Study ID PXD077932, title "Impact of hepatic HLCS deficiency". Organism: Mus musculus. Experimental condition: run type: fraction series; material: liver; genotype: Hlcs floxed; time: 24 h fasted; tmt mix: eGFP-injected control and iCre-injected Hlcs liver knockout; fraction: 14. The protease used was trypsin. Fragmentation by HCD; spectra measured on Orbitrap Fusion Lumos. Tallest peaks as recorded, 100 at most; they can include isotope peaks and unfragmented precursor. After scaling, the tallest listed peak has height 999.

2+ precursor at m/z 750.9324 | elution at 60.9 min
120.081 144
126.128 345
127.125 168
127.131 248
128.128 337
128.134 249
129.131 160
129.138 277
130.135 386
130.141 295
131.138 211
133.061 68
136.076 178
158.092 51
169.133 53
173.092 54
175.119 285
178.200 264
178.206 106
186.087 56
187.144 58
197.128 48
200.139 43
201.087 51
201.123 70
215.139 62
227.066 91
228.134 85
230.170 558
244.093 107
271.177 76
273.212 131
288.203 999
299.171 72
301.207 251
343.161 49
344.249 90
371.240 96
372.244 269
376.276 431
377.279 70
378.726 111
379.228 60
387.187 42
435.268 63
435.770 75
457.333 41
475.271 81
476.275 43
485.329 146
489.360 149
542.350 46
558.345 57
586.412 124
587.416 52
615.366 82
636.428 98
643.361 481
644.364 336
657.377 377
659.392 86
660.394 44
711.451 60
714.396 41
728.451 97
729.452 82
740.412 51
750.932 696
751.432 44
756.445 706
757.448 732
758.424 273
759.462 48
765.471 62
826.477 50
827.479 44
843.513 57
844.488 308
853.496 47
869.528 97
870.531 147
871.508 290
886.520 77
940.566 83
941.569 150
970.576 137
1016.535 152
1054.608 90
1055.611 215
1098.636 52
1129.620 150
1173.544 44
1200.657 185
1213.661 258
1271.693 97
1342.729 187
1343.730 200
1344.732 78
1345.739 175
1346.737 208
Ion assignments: 175.119 y1 +R, 288.203 y2 +I, 844.488 y7, 1016.535 y9 +GD, 1129.620 y10 +I, 1200.657 y11 +A, 301.207 b1 +(tmt)-A, 372.244 b2 +A, 485.329 b3 +I, 542.350 b4 +G, 657.377 b5 +D, 758.424 b6 +T, 871.508 b7 +L, 970.576 b8 +V, 1098.636 b9 +Q, 1213.661 b10 +D, 158.092 y1-NH3, 271.177 y2-NH3, 826.477 y7-H2O, 740.412 b6-H2O, 853.496 b7-H2O, 273.212 a1, 344.249 a2, 457.333 a3, 843.513 a7, 750.932 precursor 2+, 343.161 int VQD, 387.187 int IGDT, 230.170 cleaved tag, 126.128 reporter, 127.125 reporter, 127.131 reporter, 128.128 reporter, 128.134 reporter, 129.131 reporter, 129.138 reporter, 130.135 reporter, 130.141 reporter, 131.138 reporter, 751.432 precursor 2+ isotope, 827.479 y7-H2O isotope
Sequences that fit:
#1 (tmt)-AAIGDTLVQDIR (confidence 99%)
PTMs: a TMT 6/10/11-plex tag on the N-terminus
Molecular formula: C62[13C]4H114N17[15N]O21
Calculated monoisotopic mass: 1499.8510 Da
Cleavages seen: 11 of 11
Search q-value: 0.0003
Neutral mass: 1499.850 Da
Order taken from the database: none